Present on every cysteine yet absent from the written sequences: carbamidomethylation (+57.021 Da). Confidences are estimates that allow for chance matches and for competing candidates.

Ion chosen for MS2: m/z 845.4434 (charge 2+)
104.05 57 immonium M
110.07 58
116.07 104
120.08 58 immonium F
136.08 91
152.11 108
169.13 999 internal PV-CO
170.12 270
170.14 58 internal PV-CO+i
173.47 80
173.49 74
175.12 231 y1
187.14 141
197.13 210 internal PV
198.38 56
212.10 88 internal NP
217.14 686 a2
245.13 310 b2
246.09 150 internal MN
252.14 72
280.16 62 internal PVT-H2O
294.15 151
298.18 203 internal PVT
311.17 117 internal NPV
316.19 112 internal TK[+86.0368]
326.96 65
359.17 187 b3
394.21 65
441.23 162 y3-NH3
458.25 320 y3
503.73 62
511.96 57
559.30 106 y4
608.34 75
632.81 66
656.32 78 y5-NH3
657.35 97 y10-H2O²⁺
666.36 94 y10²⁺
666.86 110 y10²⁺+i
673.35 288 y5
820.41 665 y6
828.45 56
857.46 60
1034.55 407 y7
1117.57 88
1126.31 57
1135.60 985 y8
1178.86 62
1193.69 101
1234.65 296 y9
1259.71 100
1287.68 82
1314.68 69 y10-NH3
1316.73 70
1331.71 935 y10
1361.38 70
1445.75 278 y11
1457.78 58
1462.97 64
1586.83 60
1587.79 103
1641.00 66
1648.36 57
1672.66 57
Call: LMNPVTK[+86.0368]FNTPWR
Reliability: 0.90
Close rivals: n/a
Modified residues: hydroxyisobutyrylation on K7; Calculated monoisotopic mass: 1688.8708 Da; Precursor error: +0.8 ppm; Bonds covered: 10 of 12; Source protein: Vesicular glutamate transporter 1 (Slc17a7, Q3TXX4); Residues: 284-296; Measured neutral mass: 1688.872 Da; Order not shown by the fragments: L1-M2, P11-W12

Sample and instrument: The analysed material came from Mus musculus. Brain tissue lysed in 8 M urea, reduced, alkylated, trypsin digested; lactylpeptides enriched with pan anti-lactyllysine antibody beads; nanoLC (EASY-nLC 1000, 15 cm C18) on Q Exactive Plus, DDA top 12. Cleavage enzyme: trypsin. The instrument in this experiment was Q Exactive Plus; ions were fragmented by HCD.